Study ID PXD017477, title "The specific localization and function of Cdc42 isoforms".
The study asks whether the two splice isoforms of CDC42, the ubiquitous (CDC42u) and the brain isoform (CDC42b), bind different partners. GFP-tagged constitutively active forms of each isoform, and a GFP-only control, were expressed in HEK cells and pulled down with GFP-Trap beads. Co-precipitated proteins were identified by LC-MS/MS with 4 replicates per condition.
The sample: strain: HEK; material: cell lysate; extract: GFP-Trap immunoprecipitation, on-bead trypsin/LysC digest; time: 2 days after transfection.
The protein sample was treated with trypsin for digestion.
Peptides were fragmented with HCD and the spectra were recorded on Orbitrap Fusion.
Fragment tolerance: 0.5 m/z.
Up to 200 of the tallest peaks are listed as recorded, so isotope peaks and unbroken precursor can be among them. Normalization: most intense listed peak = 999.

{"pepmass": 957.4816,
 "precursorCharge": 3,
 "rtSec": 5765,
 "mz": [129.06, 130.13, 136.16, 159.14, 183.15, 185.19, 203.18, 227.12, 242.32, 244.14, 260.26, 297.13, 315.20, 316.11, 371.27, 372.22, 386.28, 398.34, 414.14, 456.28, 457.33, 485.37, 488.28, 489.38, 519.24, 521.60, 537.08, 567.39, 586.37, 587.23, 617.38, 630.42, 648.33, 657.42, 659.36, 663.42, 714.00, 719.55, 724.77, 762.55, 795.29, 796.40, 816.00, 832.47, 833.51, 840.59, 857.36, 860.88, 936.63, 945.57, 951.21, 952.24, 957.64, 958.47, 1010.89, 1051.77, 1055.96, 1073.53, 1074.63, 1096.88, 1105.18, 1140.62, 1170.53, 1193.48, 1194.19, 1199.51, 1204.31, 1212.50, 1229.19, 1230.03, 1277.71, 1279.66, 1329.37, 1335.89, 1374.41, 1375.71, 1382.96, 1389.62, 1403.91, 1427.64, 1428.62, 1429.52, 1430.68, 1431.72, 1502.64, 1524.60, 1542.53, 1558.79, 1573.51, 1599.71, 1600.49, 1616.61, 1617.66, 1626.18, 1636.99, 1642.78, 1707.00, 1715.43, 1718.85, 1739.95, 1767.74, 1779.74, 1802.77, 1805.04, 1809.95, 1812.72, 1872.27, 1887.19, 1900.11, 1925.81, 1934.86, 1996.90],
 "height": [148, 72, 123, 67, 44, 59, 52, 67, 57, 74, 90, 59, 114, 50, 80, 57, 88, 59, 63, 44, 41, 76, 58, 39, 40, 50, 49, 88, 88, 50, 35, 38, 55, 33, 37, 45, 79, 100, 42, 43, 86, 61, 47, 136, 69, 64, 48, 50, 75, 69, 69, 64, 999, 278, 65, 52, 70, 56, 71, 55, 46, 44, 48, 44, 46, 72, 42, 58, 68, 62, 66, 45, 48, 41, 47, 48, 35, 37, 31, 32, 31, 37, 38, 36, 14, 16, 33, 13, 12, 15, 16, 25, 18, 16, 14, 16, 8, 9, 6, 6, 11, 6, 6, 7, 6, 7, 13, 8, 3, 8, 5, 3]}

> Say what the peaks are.
260.26 y2 +LK; 648.33 y6; 719.55 y7 +A; 832.47 y8 +I; 945.57 y9 +I; 1073.53 y10 +Q; 1802.77 y16; 1193.48 y21++; 1229.19 y22++ +A; 1335.89 y24++ +NV; 315.20 b3 +ISN; 414.14 b4 +V; 485.37 b5 +A; 1925.81 b17; 183.15 b2-H2O; 1779.74 b16-H2O; 159.14 immonium W; 833.51 y8 M+1

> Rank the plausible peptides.
ISNVALDSMHWQNDSVQIIASVSDLK (99%)

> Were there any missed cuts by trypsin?
There are none.

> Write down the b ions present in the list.
b3, b4, b5 and b17.

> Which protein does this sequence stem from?
Unconventional myosin-IXa (MYO9A, B2RTY4), residues 1840 to 1865.